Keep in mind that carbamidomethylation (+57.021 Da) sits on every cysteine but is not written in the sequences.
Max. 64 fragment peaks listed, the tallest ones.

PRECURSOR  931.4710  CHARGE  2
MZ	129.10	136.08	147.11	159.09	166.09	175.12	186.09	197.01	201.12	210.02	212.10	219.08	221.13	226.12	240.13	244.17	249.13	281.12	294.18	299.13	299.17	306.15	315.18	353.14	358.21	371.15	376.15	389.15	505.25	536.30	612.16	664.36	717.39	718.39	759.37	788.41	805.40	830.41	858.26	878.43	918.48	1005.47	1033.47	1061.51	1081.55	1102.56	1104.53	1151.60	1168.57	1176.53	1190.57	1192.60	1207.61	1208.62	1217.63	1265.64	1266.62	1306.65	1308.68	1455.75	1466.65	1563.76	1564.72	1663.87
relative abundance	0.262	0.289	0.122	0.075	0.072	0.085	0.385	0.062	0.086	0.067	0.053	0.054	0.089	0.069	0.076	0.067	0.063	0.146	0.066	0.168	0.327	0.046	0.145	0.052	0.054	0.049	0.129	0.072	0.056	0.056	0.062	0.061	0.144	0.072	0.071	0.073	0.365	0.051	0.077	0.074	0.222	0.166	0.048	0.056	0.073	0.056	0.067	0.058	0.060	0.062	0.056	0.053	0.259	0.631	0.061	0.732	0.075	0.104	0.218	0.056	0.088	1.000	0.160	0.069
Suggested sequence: NAIPSNPSYLPAEWFR
Conf.: 90%
Formula: C87H124N22O24
Bond coverage: 8 of 15
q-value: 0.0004
From protein: Phosphatidylinositol-specific phospholipase C X domain-containing protein (SMACR_01937, A0A8S8ZNA4)
Location: 171-186
Peak assignments: immonium Y = 136.08; immonium W = 159.09; y1 = 175.12; b2 = 186.09; int. NP = 212.10; int. PSN-H2O = 281.12; int. PSN = 299.13; b3 = 299.17; y6 = 805.40; y14-NH3++ = 830.41; y7 = 918.48; y8 = 1081.55; y9 = 1168.57; b12-H2O = 1207.61; y10 = 1265.64; y13 = 1563.76

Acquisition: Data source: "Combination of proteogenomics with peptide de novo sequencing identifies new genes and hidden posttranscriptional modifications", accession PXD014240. In terms of species, the sample is from Sordaria macrospora. Sample details: strain: R19027 (wild type); genotype: wild type; genome: PRJNA391581; material: mycelium; time: 7 days; medium: BMM liquid medium; method: trypsin digestion, pH 8. Digestion was done with trypsin.